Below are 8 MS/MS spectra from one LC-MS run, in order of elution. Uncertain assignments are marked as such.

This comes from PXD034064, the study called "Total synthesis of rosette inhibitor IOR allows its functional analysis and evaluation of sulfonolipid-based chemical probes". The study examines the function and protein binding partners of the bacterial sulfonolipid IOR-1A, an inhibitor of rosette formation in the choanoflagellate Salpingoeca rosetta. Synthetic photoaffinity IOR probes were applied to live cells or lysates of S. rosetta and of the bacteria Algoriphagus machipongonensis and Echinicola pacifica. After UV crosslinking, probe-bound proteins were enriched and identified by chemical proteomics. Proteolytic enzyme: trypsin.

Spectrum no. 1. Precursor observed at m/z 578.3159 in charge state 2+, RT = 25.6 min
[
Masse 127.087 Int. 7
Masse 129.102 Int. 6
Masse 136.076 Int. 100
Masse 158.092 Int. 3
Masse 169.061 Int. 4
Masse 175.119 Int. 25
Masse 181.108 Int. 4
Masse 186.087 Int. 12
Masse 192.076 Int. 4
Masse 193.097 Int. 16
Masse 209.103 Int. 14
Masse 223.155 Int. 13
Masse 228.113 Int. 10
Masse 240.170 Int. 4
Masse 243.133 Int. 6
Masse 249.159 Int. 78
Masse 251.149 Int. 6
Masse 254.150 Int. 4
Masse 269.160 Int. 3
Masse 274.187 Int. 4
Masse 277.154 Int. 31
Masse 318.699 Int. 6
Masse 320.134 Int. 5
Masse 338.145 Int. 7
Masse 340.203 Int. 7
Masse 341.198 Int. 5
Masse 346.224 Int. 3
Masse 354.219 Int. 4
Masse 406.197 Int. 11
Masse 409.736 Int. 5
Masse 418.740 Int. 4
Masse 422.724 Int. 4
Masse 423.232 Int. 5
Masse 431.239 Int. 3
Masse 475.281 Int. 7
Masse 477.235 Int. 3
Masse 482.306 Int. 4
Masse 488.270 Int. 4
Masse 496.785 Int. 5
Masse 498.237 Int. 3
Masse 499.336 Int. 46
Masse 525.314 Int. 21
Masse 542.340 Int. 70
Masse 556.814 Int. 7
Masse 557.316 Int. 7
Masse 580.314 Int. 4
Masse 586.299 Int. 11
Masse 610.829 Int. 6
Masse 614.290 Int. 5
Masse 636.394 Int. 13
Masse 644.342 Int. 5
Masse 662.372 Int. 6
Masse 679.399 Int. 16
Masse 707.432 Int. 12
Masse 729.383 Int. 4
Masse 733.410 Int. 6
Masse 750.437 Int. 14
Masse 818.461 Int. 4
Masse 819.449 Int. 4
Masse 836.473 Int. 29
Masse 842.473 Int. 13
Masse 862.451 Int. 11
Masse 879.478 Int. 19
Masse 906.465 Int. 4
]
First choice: YLEAHPK[Carbamyl]VR
ID confidence: 90%
Modified residues: carbamylation on K7
Molecular formula: C52H82N16O14
Protein: cystathionine gamma-lyase (PTSG_08968, F2ULU1)
Peak identities:
136.076	imm(Y)
249.159	a2+
542.340	y4+
277.154	b2+
175.119	y1+
525.314	y4-NH3+
879.478	y7+
679.399	y5+
209.103	int AH
750.437	y6+
406.197	b3+
862.451	y7-NH3+
586.299	a5+
340.203	y5++
338.145	int EAH
243.133	int LE
733.410	y6-NH3+
662.372	y5-NH3+
614.290	b5+
496.785	y8++
320.134	int EAH-H2O
181.108	int AH-CO
488.270	y8-NH3++
274.187	y2+
158.092	y1-NH3+
269.160	int PK[Carbamyl]
431.239	y7-H2O++
477.235	b4+

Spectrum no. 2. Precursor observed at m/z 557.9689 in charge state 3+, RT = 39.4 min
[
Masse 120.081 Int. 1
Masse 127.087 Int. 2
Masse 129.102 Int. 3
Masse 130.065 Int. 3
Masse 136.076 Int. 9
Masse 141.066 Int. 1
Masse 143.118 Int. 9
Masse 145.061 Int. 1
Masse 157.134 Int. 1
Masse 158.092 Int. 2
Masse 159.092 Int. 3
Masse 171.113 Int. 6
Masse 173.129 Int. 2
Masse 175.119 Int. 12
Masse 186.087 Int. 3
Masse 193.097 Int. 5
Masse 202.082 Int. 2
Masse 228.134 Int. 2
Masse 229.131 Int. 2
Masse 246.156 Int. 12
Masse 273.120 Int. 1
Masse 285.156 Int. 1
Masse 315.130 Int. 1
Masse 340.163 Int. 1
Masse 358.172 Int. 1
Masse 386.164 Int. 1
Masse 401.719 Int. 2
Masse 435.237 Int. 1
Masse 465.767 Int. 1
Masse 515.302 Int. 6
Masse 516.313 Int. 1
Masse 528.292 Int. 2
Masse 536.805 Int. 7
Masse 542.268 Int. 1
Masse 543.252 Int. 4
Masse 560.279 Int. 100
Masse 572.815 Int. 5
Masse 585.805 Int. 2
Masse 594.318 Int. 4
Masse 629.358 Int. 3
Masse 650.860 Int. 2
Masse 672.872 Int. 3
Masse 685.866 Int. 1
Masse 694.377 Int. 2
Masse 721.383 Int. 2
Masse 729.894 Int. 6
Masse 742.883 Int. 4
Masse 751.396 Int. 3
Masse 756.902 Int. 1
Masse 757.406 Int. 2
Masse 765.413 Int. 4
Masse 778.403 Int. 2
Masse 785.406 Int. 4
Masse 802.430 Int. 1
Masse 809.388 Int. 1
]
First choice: VANSIDVK[Carbamyl]PNRPYR
ID confidence: 40%
Also possible: [Carbamyl]-VANSIDVKPNRPYR (confidence 10%); another sequence or form (confidence 50%)
Peak identities, taking the likeliest candidate:
175.119	y1+
136.076	imm(Y)
143.118	a2+
536.805	y8++
171.113	b2+
785.406	y6-NH3+
594.318	y9++
742.883	y12-NH3++
751.396	y12++
585.805	y9-NH3++
778.403	y13-NH3++
694.377	y11++
528.292	y8-NH3++
158.092	y1-NH3+
650.860	y10++
401.719	y6++
685.866	y11-NH3++
435.237	y3+
285.156	b3+
802.430	y6+
273.120	int ANS

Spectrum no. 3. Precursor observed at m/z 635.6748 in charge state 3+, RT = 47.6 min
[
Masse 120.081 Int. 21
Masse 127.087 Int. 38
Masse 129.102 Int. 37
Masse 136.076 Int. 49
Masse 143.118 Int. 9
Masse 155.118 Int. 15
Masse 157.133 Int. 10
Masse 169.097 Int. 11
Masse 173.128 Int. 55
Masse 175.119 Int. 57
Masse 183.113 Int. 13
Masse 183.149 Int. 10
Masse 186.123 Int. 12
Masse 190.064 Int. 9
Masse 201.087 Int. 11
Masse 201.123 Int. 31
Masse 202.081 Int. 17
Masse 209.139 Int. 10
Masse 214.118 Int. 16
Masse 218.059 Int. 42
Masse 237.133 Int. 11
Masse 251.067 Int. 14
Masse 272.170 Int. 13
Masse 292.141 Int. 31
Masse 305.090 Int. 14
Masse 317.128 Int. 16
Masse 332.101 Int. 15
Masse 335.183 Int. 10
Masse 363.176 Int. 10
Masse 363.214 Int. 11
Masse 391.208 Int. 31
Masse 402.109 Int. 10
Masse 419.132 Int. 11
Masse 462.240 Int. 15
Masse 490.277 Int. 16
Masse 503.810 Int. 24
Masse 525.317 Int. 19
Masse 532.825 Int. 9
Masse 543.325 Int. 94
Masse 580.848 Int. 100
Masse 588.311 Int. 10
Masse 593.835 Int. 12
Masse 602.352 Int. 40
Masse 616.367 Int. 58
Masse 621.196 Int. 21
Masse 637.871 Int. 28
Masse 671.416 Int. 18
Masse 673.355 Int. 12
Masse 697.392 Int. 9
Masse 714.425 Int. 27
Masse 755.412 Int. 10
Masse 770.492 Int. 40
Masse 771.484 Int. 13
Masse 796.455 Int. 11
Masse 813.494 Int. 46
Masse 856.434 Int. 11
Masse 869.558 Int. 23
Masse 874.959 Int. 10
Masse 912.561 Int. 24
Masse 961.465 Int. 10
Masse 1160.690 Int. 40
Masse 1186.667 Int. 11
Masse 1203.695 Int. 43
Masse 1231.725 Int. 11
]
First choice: none found

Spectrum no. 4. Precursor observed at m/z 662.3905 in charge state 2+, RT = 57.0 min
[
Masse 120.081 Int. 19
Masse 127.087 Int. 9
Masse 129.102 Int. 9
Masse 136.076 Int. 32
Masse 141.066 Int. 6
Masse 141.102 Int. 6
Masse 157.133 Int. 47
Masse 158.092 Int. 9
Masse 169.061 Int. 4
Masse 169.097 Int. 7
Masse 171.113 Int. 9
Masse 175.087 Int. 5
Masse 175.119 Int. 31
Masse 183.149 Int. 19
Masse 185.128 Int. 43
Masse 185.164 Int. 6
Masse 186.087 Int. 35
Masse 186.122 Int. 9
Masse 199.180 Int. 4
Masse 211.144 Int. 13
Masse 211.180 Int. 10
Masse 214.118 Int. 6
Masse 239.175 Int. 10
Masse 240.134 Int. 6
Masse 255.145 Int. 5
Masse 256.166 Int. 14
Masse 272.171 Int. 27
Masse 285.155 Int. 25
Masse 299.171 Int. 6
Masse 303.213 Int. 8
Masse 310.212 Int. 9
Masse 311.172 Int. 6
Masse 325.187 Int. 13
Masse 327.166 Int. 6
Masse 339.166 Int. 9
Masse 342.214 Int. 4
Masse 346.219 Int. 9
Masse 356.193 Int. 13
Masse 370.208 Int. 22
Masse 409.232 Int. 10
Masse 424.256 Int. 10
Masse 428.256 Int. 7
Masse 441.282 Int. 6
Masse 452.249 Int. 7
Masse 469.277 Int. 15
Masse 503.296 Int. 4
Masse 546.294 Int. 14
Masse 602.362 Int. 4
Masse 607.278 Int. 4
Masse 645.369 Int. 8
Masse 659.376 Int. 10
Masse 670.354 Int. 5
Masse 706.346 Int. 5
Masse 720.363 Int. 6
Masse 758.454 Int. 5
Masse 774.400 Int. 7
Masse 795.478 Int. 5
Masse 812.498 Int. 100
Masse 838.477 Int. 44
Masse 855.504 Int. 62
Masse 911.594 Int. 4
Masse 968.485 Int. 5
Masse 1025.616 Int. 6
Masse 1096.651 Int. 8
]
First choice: AIANVPLVAEK[Carbamyl]R
ID confidence: 90%
Modified residues: carbamylation on K11
Molecular formula: C58H102N18O17
Protein: Crooked neck protein (PTSG_07502, F2UIX0)
Peak identities:
855.504	y7+
157.133	a2+
838.477	y7-NH3+
185.128	b2+
175.119	y1+
285.155	int ANV
370.208	b4+
469.277	b5+
256.166	b3+
546.294	y4+
424.256	int NVPL
158.092	y1-NH3+
310.212	int VPL
346.219	y2+
645.369	y5+
428.256	y7++
452.249	b5-NH3+
311.172	int NVP
299.171	int IAN
441.282	a5+
758.454	y6+
342.214	a4+

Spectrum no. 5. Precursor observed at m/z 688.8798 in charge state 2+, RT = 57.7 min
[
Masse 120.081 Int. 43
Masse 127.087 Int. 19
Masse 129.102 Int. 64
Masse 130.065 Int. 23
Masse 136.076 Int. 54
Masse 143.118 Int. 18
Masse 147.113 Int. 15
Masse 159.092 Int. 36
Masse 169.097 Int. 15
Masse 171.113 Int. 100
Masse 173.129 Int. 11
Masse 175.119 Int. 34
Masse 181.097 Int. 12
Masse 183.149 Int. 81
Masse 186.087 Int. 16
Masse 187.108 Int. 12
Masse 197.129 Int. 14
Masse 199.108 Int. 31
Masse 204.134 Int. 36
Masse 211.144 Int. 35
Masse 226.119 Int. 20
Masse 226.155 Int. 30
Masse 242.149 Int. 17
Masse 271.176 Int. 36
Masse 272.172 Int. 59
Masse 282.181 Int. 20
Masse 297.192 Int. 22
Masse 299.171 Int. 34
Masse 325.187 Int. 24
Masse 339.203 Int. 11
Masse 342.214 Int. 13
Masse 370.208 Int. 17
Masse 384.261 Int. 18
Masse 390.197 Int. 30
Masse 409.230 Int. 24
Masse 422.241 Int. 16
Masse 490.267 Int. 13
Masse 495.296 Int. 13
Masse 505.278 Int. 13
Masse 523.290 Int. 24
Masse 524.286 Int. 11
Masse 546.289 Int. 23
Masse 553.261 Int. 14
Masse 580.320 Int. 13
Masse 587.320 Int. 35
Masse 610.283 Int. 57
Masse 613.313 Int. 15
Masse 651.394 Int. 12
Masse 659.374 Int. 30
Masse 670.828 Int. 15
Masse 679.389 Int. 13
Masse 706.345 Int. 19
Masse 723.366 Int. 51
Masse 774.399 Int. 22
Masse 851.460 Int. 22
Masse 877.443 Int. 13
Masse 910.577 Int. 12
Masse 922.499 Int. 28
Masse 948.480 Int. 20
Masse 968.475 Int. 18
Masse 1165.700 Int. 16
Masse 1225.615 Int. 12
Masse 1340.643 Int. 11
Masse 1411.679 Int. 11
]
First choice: no peptide assigned

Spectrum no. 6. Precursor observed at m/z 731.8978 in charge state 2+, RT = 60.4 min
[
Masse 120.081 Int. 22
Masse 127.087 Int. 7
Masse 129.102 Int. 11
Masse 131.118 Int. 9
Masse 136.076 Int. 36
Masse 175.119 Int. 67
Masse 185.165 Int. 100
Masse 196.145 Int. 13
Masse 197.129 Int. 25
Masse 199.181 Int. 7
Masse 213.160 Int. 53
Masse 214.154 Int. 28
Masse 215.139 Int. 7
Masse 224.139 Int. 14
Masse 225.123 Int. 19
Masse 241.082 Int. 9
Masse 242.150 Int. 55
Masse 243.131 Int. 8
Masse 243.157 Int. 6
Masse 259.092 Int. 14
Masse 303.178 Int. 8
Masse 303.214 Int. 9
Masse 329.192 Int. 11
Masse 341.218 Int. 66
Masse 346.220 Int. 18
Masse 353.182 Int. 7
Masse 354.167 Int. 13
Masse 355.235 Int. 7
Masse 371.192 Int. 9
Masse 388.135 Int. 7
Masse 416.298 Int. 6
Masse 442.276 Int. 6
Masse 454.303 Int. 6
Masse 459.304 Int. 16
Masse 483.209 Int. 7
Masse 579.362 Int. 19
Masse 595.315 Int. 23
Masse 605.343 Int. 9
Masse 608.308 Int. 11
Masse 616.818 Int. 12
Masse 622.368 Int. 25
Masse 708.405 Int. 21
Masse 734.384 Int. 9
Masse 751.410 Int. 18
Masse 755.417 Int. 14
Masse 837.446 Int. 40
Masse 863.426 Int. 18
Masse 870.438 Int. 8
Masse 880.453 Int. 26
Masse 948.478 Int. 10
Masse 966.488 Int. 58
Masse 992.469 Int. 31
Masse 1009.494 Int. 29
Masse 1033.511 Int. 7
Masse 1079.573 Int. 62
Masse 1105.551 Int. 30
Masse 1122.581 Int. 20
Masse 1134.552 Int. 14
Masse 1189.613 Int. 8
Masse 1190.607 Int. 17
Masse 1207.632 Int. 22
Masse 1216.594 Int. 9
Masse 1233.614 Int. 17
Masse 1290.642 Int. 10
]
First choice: VLQLEEEYIK[Carbamyl]R
ID confidence: 90%
Modified residues: carbamylation on K10
Molecular formula: C65H107N17O21
Protein: T-complex protein 1 subunit gamma (PTSG_06459, F2UFV4)
Peak identities:
185.165	a2+
175.119	y1+
341.218	b3+
242.150	int LQ
213.160	b2+
136.076	imm(Y)
992.469	y7-NH3+
1105.551	y8-NH3+
1009.494	y7+
214.154	int LQ-CO
880.453	y6+
622.368	y4+
1122.581	y8+
751.410	y5+
346.220	y2+
863.426	y6-NH3+
1233.614	y9-NH3+
459.304	y3+
259.092	int EE
616.818	y9-H2O++
329.192	y2-NH3+
371.192	int QLE
734.384	y5-NH3+
241.082	int EE-H2O
605.343	y4-NH3+
355.235	int LQL
353.182	int QLE-H2O
388.135	int EEE
454.303	b4+
442.276	y3-NH3+

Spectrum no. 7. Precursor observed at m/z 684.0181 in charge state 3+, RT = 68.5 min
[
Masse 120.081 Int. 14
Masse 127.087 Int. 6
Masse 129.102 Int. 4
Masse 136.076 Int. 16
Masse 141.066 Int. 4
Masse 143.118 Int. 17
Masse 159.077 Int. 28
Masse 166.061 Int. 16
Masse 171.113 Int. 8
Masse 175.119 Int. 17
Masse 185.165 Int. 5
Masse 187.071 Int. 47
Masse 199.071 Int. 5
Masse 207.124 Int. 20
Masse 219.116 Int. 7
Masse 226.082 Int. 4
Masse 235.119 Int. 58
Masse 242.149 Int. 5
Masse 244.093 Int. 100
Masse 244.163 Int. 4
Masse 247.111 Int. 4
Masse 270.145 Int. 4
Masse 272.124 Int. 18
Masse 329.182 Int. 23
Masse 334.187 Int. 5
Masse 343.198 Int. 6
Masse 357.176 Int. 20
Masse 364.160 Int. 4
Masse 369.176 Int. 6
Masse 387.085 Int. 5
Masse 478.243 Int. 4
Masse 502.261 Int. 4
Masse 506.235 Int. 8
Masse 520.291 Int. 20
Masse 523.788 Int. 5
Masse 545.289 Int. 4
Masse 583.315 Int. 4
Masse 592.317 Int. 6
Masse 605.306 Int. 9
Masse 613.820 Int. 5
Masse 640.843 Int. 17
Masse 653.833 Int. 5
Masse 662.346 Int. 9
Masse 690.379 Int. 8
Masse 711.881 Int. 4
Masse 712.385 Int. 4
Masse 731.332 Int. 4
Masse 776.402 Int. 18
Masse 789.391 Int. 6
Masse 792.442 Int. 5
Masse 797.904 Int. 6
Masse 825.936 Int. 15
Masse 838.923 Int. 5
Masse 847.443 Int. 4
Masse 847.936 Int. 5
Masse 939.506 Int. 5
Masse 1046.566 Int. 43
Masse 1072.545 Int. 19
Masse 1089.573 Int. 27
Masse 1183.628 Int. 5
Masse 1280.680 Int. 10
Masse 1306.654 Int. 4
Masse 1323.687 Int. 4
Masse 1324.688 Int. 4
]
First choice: no confident match

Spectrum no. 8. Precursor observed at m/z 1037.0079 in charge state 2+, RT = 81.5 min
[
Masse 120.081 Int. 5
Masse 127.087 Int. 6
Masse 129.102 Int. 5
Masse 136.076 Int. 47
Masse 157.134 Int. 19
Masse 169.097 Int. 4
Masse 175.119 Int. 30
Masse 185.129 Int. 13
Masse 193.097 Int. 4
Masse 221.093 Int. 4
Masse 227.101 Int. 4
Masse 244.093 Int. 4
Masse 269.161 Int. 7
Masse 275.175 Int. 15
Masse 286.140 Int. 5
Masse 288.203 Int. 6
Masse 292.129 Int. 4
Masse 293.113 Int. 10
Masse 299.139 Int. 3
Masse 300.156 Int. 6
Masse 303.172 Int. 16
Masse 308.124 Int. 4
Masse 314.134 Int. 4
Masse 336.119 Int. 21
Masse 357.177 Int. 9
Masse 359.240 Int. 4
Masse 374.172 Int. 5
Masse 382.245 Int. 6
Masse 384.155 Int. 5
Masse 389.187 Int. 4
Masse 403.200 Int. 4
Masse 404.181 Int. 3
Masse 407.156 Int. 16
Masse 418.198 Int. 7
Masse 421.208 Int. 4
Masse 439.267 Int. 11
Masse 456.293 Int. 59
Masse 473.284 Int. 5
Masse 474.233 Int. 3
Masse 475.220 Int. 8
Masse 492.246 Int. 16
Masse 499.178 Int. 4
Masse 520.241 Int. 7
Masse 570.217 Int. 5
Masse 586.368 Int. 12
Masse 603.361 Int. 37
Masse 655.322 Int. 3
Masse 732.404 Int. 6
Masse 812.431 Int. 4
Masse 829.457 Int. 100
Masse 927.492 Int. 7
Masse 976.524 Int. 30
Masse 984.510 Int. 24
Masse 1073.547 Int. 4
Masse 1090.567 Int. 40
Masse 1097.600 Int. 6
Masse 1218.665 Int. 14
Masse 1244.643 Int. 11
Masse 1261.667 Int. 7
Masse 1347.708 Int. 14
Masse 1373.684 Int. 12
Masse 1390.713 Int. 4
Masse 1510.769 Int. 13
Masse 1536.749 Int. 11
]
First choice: ALDGYYEK[Carbamyl]NFPEFPALR
ID confidence: 90%
Modified residues: carbamylation on K8
Molecular formula: C97H137N23O28
Protein: H(+)-transporting two-sector ATPase (PTSG_05568, F2UBK7)
Peak identities:
829.457	y7+
456.293	y4+
136.076	imm(Y)
1090.567	y9+
603.361	y5+
175.119	y1+
976.524	y8+
336.119	int DGY
157.134	a2+
492.246	a5+
185.129	b2+
1373.684	y11-NH3+
439.267	y4-NH3+
1536.749	y12-NH3+
1244.643	y10-NH3+
293.113	int YE
357.177	b4+
520.241	b5+
1261.667	y10+
300.156	b3+
732.404	y6+
288.203	y2+
384.155	int GYY
286.140	int LDG
120.081	imm(F)
374.172	int FPE
1073.547	y9-NH3+
227.101	int PE
1390.713	y11+
221.093	int GY
169.097	int PA
193.097	int GY-CO
812.431	y7-NH3+
359.240	y3+